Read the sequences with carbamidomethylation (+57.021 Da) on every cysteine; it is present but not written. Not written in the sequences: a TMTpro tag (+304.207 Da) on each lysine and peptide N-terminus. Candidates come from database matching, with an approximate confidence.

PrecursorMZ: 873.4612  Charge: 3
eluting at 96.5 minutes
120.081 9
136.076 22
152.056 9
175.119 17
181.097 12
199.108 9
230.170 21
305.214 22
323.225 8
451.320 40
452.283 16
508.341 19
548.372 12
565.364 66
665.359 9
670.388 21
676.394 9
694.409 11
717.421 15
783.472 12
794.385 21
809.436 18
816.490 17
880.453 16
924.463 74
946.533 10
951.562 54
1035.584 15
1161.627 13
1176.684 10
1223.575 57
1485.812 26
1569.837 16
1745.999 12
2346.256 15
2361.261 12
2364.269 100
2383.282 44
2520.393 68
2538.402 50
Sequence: GTMALSVAPPDRS(ph)PALPTPLSR - strong
Calculated monoisotopic mass: 2617.3624 Da | Precursor error: -0.2 ppm | Explained intensity: 21% | Bond coverage: 6 of 21 | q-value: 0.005 | Protein: Metal transporter CNNM4 (Cnnm4, Q69ZF7) | Precursor neutral mass: 2617.362 Da | Residues the ladder does not order: G1-A4, L5-A8, P9-S13, P14-A15, P17-S21
Peak assignments: y1 = 175.119; intact tag = 305.214; b4 = 665.359; y6 = 670.388; y7 = 783.472; b7-H2O = 946.533; y9 = 951.562; b8 = 1035.584; y11-H3PO4 = 1176.684; y14-H3PO4 = 1485.812; b13-H3PO4 = 1569.837

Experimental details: Sample source (organism): Mus musculus. Experimental condition: material: chondrocytes; extract: phosphopeptide enriched (Fe-NTA); fraction: 05. The sample was digested using trypsin. MS instrument: Orbitrap Fusion Lumos.